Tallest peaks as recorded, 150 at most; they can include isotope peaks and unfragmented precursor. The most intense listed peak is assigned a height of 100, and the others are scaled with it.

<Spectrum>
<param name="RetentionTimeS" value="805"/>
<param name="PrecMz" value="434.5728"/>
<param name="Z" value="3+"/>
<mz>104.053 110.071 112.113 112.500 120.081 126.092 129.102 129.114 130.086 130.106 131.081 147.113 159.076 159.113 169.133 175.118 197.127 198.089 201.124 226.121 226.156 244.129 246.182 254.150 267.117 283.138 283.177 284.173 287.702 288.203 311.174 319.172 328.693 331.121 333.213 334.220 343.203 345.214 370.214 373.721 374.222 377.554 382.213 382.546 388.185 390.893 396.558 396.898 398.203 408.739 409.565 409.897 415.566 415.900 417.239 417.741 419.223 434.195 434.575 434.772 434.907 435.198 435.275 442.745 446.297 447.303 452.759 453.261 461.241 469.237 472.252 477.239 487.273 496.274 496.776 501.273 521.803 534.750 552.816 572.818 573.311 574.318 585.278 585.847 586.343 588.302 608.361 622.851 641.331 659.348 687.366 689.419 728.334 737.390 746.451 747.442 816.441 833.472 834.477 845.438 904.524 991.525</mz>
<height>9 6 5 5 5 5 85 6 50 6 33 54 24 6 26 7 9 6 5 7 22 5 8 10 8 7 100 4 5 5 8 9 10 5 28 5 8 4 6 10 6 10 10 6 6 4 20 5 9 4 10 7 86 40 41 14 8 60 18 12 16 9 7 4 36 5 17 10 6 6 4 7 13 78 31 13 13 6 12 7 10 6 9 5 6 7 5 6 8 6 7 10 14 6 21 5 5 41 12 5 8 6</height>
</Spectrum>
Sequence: GGT[Dehydrated]LSASGDKISVK
Estimated probability: 0.85
Other possibilities: something unlisted [0.15]
Modifications: dehydration on T3 | Formula: C55H96N16O20 | Calculated mass: 1300.6987 Da | Mass error: -1.6 ppm | Matched intensity: 71% | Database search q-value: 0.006 | Source protein: Glycosyl hydrolase (Amuc_1120, B2UR61) | Residues: 234-247 | Species: Akkermansia muciniphila
Peak labels: 129.102: y1-18 | 130.086: y1-17 | 130.106: y1-18 iso1 | 131.081: SA-28 internal | 147.113: y1 | 159.076: SA internal | 169.133: T[Dehydrated]L-28 internal | 197.127: T[Dehydrated]L internal | 198.089: b3 | 201.124: LS internal | 244.129: DK internal | 246.182: y2 | 254.150: GT[Dehydrated]L internal | 283.177: a4 | 287.702: y5(2+) | 311.174: b4 | 333.213: y3 | 334.220: y3 iso1 | 345.214: y6(2+) | 373.721: y7(2+) | 374.222: y7(2+) iso1 | 388.185: SGDK internal | 396.558: y12(3+) | 398.203: b5 | 415.566: y13(3+) | 415.900: y13(3+) iso1 | 417.239: y8(2+) | 417.741: y8(2+) iso1 | 434.575: parent(3+) | 434.907: parent(3+) iso1 | 446.297: y4 | 447.303: y4 iso1 | 452.759: y9(2+) | 453.261: y9(2+) iso1 | 469.237: b6 | 487.273: y10-18(2+) | 496.274: y10(2+) | 496.776: y10(2+) iso1 | 552.816: y11(2+) | 622.851: y13(2+) | 689.419: y6 | 728.334: b9 | 746.451: y7 | 816.441: y8-17 | 833.472: y8 | 834.477: y8 iso1 | 904.524: y9 | 991.525: y10

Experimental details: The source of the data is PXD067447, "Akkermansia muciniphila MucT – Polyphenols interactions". The sample under study is from Akkermansia muciniphila ATCC BAA-835. Peptides were generated by digestion with trypsin. Note that the data were acquired on Orbitrap Exploris 480 with HCD fragmentation.